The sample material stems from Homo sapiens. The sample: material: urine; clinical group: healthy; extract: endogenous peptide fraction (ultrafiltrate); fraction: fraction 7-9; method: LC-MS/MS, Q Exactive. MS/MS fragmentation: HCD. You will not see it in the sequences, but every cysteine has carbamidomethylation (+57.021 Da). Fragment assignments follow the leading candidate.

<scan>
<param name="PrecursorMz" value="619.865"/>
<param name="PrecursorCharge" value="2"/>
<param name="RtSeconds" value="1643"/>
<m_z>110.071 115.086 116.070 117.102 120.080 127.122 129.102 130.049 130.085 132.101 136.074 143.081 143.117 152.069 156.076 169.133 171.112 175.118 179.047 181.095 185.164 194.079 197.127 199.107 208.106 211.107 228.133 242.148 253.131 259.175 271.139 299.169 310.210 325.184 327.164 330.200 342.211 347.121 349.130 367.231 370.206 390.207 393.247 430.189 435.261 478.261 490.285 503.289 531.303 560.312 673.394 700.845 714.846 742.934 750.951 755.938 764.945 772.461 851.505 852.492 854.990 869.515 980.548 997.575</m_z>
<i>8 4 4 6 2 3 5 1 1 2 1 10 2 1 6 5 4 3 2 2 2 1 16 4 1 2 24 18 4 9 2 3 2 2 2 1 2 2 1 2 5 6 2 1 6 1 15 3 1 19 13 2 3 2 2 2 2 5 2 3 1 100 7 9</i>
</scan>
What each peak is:
115.086 a2
143.081 b2
143.117 int(AV-CO)
169.133 int(PV-CO)
171.112 int(AV)
175.118 y1
197.127 int(PV)
228.133 int(VQ)
242.148 b3
299.169 int(AVQ)
310.210 int(PVI)
325.184 int(VQP)
342.211 a4
367.231 int(PVIG)
370.206 b4
390.207 y3
435.261 y8 2+
490.285 y9-H2O 2+
503.289 y4
560.312 y5
673.394 y6
772.461 y7
851.505 y8-H2O
852.492 y8-NH3
869.515 y8
980.548 y9-NH3
997.575 y9
Best hit: AAVQPVIGISQR (99%)
Modified residues: none
Formula: C54H95N17O16
Explained intensity: 75%
Backbone bonds with an ion: 9 of 11
Source protein: Phosphoinositide-3-kinase-interacting protein 1 (PIK3IP1, Q96FE7)
Position in protein: 144-155
Organism: Homo sapiens
Neutral mass: 1237.715 Da